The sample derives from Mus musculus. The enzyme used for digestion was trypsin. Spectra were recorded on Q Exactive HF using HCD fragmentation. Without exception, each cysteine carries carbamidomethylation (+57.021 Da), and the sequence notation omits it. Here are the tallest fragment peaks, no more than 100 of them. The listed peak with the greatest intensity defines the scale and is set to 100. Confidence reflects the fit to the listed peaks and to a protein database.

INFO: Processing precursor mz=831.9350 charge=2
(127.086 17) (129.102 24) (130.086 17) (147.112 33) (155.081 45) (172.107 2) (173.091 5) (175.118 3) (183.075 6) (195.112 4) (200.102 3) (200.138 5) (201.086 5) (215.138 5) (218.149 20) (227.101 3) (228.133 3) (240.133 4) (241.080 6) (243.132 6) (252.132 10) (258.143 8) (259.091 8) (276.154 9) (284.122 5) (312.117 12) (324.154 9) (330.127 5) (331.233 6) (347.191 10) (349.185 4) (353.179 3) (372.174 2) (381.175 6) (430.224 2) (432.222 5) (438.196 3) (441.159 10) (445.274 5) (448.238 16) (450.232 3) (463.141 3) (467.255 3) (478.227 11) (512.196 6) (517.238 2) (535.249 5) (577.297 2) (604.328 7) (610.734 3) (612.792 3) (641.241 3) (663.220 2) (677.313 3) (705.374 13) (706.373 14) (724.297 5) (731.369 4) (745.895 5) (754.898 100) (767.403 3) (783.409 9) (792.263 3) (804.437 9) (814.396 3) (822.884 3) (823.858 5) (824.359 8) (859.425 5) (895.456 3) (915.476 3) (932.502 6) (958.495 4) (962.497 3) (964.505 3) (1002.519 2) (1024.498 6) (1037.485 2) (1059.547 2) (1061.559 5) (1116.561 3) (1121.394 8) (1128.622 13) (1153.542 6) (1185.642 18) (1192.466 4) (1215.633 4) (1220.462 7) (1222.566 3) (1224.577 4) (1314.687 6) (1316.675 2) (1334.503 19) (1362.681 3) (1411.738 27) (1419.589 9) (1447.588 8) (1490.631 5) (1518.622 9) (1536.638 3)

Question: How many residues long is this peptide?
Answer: Peptide length = 17 residues.

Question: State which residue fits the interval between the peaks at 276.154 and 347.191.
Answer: The two peaks differ by 71.037; this matches alanine (A), residue mass 71.037.

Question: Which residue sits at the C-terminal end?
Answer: K (lysine).

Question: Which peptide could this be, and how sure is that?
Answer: {"PGPPEGPVQVTGVTAEK": "99%"}

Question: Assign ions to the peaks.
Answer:
- 147.112: y1
- 276.154: y2
- 347.191: y3
- 448.238: y4
- 604.328: y6
- 705.374: y7
- 804.437: y8
- 932.502: y9
- 1128.622: y11
- 1185.642: y12
- 1314.687: y13
- 1411.738: y14
- 706.373: y14++
- 754.898: y15++
- 783.409: y16++
- 155.081: b2
- 252.132: b3
- 349.185: b4
- 478.227: b5
- 535.249: b6
- 731.369: b8
- 859.425: b9
- 958.495: b10
- 1059.547: b11
- 1116.561: b12
- 1215.633: b13
- 1316.675: b14
- 129.102: y1-H2O
- 130.086: y1-NH3
- 258.143: y2-H2O
- 430.224: y4-H2O
- 915.476: y9-NH3
- 745.895: y15-H2O++
- 517.238: b6-H2O
- 127.086: a2
- 450.232: a5
- 173.091: int TA
- 183.075: int AE-H2O
- 195.112: int PP
- 200.138: int VQ-CO
- 201.086: int AE
- 227.101: int PE
- 228.133: int VQ
- 284.122: int PEG
- 324.154: int PPE
- 381.175: int GPPE
- 577.297: int PPEGPV

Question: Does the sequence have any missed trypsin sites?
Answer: No missed cleavages.